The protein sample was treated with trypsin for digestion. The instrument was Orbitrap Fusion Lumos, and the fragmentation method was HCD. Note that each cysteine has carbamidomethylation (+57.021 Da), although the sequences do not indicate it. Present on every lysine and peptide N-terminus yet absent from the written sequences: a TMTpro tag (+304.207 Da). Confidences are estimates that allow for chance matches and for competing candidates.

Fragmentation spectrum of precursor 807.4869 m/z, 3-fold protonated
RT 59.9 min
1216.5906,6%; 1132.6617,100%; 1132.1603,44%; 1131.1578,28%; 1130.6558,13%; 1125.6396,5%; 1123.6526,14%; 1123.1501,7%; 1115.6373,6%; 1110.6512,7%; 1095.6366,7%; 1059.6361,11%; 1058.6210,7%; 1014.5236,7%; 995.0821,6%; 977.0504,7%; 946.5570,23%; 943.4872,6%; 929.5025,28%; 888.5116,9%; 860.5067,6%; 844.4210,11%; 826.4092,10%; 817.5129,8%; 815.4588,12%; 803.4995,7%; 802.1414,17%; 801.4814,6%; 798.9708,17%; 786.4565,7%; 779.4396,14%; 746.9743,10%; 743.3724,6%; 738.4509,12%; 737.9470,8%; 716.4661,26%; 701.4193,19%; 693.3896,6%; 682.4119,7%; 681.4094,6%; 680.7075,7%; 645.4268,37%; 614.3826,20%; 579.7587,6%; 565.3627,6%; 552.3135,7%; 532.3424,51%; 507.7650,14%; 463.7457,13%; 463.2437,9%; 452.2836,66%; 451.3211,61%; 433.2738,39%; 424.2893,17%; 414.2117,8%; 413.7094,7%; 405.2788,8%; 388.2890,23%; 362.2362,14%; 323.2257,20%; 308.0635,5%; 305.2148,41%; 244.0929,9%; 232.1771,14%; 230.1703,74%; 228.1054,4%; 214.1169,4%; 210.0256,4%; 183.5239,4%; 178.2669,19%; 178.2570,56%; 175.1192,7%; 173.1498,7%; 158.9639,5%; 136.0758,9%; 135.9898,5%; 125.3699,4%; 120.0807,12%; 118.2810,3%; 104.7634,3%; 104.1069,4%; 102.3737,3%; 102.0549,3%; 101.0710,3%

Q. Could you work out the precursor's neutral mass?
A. The m/z less the proton mass (1.00728), all multiplied by 3, is 2419.439 Da.

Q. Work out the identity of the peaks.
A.
451.3211  y1
532.3424  b3
305.2148  cleaved tag
433.2738  b2
645.4268  b4
929.5025  y5
716.4661  b5
946.5570  b7
614.3826  y2
701.4193  y3
362.2362  b1
738.4509  y7++ 13C
815.4588  y4
1059.6361  b8
136.0758  immonium Y
888.5116  y10++
737.9470  y7++
817.5129  b6
405.2788  a2
803.4995  b10++
977.0504  b13-NH3++
681.4094  y6++
860.5067  b11++
801.4814  precursor-H2O+++
102.0549  immonium E

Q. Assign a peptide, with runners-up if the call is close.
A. GAVIATELKNNSYK (high)
Another precursor seems to contribute: SGMYTVAMAYCGSGNNK (3+), giving y2 565.3627, b4 743.3724, b5 844.4210, b6 943.4872, b7 1014.5236